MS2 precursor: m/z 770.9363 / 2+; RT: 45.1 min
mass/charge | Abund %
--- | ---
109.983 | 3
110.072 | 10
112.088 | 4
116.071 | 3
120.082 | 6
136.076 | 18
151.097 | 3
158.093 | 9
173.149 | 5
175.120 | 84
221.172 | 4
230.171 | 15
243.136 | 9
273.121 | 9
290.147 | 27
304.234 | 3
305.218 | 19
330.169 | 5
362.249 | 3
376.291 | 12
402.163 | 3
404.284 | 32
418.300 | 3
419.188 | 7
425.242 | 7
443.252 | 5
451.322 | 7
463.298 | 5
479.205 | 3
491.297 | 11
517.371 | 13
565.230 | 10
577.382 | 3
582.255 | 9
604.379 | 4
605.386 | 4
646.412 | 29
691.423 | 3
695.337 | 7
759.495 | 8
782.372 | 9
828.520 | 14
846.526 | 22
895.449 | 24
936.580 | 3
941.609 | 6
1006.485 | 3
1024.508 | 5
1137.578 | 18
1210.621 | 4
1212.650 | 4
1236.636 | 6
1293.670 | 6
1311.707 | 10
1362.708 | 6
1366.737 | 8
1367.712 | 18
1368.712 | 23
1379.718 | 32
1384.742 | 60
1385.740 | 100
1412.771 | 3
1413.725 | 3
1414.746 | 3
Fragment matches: y1 +R at 175.120, y2 +D at 290.147, y3 +E at 419.188, y4 +Y at 582.255, y5 +I at 695.337, y6 +S at 782.372, y7 +I at 895.449, y8 +E at 1024.508, y9 +I at 1137.578, b1 +[TMTpro]-V at 404.284, b2 +I at 517.371, b3 +E at 646.412, b4 +I at 759.495, b5 +S at 846.526, b9 at 1366.737, y1-NH3 at 158.093, y2-NH3 at 273.121, y3-NH3 at 402.163, y4-NH3 at 565.230, y8-H2O at 1006.485, b5-H2O at 828.520, b6-H2O at 941.609, a1 at 376.291, internal IE at 243.136, internal EIS at 330.169, internal IEIS at 443.252, immonium R-NH3 at 112.088, immonium Y at 136.076, tag ion at 305.218
Suggested sequence: [TMTpro]-VIEISIYEDR (0.99)
Modified residues: a TMTpro tag on the N-terminus; Chemical formula: C63[13C]7H114N14[15N]2O22; Theoretical neutral mass: 1539.8469 Da; Error: +7.2 ppm; Bonds covered: 9 of 9; Organism: Mus musculus; Observed mass: 1539.858 Da; Order taken from the database: none

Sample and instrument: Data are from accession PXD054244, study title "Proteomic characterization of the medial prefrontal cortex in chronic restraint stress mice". The material is from Mus musculus. Cleaved with trypsin. The mass spectrometer was Orbitrap Fusion Lumos.